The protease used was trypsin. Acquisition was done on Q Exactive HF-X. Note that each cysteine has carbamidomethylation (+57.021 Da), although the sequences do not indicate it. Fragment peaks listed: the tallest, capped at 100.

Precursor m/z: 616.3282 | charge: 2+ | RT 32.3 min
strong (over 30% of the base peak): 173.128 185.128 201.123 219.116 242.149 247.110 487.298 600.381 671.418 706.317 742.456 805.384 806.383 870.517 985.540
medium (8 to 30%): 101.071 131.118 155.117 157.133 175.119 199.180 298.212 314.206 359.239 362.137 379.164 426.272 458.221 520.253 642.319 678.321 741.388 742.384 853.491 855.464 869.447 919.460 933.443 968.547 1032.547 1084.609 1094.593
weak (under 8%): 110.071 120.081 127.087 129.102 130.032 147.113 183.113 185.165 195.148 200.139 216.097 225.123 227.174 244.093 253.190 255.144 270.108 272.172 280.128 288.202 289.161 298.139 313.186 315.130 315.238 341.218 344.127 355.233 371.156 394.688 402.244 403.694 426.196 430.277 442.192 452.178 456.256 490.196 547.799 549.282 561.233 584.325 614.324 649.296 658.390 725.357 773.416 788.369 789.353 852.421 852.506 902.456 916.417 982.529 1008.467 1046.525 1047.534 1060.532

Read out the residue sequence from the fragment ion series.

Precursor: m/z 616.3282; charge: 2+; neutral mass: 1230.642 Da.

Reading from the C-terminal end, the y series starts at water plus a proton (19.018):
y1 175.119: +156.101 = R
y2 288.202: +113.083 = L/I
y3 359.239: +71.037 = A
y4 430.277: +71.038 = A
y5 487.298: +57.021 = G
y6 600.381: +113.083 = L/I
y7 671.418: +71.037 = A
y8 742.456: +71.038 = A
y9 870.517: +128.061 = Q
y10 985.540: +115.023 = D
y11 1084.609: +99.069 = V
Gap from the last y ion to MH+: 147.04 = M(+15.99)

b ladder as read from the N-terminus, with a proton (1.007) as the base:
b2 247.110: +246.103 = tentatively M(+15.99) + V, order unknown
b3 362.137: +115.027 = D
b4 490.196: +128.059 = Q
b5 561.233: +71.037 = A

Answer: the peptide is M(+15.99)VDQAALGAAIR, with calculated mass 1230.639 Da. Note that the steps do not separate L from I.

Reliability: 99%
Peak identities:
* 101.07 = immonium Q
* 175.12 = y1
* 183.11 = b2-CH4SO
* 219.12 = a2
* 242.15 = int. ALG
* 247.11 = b2
* 288.20 = y2
* 298.14 = b3-CH4SO
* 313.19 = int. AALG
* 315.13 = int. DQA
* 344.13 = b3-H2O
* 359.24 = y3
* 362.14 = b3
* 426.20 = b4-CH4SO
* 430.28 = y4
* 487.30 = y5
* 490.20 = b4
* 561.23 = b5
* 584.33 = p-CH4SO 2+
* 600.38 = y6
* 671.42 = y7
* 742.46 = y8
* 853.49 = y9-NH3
* 870.52 = y9
* 985.54 = y10
* 1084.61 = y11
Probable co-eluting peptide: TVLIQEM(+15.99)INR, charge 2, m/z 616.84; its peaks: b2 201.12, y2 289.16, b3 314.21, y3 402.24, y4 549.28, y5 678.32, y6 806.38, y7 919.46, y8 1032.55